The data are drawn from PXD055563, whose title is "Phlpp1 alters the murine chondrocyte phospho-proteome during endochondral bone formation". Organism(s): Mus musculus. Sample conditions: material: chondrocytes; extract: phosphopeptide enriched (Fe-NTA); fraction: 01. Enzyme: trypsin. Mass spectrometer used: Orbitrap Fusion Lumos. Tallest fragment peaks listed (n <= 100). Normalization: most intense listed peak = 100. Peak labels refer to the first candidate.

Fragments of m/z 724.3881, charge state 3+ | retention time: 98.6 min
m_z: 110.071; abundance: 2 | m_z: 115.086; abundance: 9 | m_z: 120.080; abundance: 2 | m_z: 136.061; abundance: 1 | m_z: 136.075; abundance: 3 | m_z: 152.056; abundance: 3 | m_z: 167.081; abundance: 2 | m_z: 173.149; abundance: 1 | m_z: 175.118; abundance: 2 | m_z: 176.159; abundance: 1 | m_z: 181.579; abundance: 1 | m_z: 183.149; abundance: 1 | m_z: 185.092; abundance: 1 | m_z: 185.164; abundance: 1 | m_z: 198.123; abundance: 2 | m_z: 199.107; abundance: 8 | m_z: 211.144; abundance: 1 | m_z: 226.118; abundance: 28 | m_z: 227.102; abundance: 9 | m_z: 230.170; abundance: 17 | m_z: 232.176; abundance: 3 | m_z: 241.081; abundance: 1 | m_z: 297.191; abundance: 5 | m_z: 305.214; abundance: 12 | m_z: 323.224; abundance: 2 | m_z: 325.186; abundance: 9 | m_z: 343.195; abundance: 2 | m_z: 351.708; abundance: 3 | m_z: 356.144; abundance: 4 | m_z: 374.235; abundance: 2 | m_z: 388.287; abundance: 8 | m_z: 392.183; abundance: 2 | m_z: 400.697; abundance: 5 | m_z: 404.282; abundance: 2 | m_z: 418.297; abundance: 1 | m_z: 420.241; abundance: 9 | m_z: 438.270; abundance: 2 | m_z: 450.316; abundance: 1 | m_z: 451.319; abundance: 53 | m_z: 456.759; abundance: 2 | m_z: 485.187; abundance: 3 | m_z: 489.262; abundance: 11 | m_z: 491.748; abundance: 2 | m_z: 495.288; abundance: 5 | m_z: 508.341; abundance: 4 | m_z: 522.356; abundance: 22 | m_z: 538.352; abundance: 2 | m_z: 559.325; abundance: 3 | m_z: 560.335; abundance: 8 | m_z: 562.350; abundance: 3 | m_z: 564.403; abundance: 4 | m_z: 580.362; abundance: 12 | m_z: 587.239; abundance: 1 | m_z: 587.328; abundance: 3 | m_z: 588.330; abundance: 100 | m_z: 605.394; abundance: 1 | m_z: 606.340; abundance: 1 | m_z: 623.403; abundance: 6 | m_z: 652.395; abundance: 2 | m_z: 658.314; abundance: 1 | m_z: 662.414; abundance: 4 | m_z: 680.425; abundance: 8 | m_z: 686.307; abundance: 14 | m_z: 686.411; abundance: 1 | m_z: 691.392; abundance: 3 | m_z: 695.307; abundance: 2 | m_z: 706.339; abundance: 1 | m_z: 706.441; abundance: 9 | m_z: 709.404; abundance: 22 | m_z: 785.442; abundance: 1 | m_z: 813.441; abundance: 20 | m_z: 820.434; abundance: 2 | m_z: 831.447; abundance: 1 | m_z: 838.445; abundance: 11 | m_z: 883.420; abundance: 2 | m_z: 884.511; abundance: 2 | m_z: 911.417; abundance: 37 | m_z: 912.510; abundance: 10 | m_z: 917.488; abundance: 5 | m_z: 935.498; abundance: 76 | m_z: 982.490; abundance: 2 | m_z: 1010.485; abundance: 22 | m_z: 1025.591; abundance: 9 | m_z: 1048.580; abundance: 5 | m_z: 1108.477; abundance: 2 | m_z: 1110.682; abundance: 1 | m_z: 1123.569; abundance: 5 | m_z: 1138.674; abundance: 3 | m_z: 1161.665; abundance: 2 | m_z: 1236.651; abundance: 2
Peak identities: 451.319 y1 +K(tmtpro); 580.362 y2 +E; 709.404 y3 +E; 838.445 y4 +E; 935.498 y5 +P; 1048.580 y6 +L; 1161.665 y7 +L; 420.241 b1 +(tmtpro)-D; 587.239 b2 +S(ph); 686.307 b3 +V; 911.417 b5 +PQ; 1010.485 b6 +V; 1123.569 b7 +L; 1236.651 b8 +L; 562.350 y2-H2O; 691.392 y3-H2O; 820.434 y4-H2O; 917.488 y5-H2O; 489.262 b2-H3PO4; 588.330 b3-H3PO4; 813.441 b5-H3PO4; 912.510 b6-H3PO4; 1025.591 b7-H3PO4; 1138.674 b8-H3PO4; 658.314 a3; 883.420 a5; 982.490 a6; 183.149 int(LP-CO); 198.123 int(PQ-CO); 199.107 int(PE-CO); 211.144 int(LP); 226.118 int(PQ); 227.102 int(PE); 325.186 int(VPQ); 356.144 int(PEE); 438.270 int(PQVL); 485.187 int(PEEE); 305.214 intact tag
Candidates, best first:
1. (tmtpro)-DS(ph)VPQVLLPEEEK(tmtpro) (almost certain, 99%)
Modified residues: a TMTpro tag on the N-terminus, phosphorylation on S2 and a TMTpro tag on K13 | Formula: C81[13C]14H158N17[15N]4O33P | Calculated monoisotopic mass: 2170.1420 Da | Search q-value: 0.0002 | Source protein: Rho guanine nucleotide exchange factor 6 (Arhgef6, Q8K4I3) | Residues: 678-690 | Precursor neutral mass: 2170.142 Da | Stretches of unproven order: P4-Q5